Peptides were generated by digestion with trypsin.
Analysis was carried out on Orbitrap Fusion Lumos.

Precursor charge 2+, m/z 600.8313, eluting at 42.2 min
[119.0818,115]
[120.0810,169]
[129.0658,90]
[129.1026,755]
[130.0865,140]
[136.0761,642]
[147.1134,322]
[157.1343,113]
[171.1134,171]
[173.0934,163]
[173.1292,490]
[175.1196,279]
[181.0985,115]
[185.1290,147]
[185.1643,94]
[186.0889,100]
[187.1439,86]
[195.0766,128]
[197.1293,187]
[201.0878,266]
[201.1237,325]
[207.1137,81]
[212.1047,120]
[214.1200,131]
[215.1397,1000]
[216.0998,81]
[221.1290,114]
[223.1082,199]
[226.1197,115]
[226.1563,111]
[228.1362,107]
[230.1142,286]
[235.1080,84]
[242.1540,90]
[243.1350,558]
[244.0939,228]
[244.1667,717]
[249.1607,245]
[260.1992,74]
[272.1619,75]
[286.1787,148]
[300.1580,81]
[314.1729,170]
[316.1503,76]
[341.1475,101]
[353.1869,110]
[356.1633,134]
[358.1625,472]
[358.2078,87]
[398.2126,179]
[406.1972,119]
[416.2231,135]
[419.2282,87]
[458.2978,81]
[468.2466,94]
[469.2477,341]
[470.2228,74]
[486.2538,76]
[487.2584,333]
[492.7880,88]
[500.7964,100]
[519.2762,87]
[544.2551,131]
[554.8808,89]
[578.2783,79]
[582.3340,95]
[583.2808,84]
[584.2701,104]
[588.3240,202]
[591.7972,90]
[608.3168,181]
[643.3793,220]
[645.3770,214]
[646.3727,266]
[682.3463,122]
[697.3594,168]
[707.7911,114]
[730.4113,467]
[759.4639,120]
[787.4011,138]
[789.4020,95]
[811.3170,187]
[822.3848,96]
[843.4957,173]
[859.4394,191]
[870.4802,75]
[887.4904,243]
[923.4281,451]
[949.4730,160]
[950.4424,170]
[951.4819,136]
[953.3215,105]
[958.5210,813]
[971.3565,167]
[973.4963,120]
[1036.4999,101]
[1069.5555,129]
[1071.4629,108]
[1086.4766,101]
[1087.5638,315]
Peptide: IEDLSGQTIPK
Match probability: 99%
Molecular formula: C52H89N13O19; Theoretical neutral mass: 1199.6398 Da; Termini: one end was not made by the enzyme; Stretches of unproven order: G6-Q7, T8-I9
Annotation: 147.1134 y1, 244.1667 y2, 458.2978 y4, 643.3793 y6, 730.4113 y7, 843.4957 y8, 958.5210 y9, 1087.5638 y10, 243.1350 b2, 358.1625 b3, 129.1026 y1-H2O, 130.0865 y1-NH3, 226.1563 y2-H2O, 1069.5555 y10-H2O, 215.1397 a2, 316.1503 internal DLS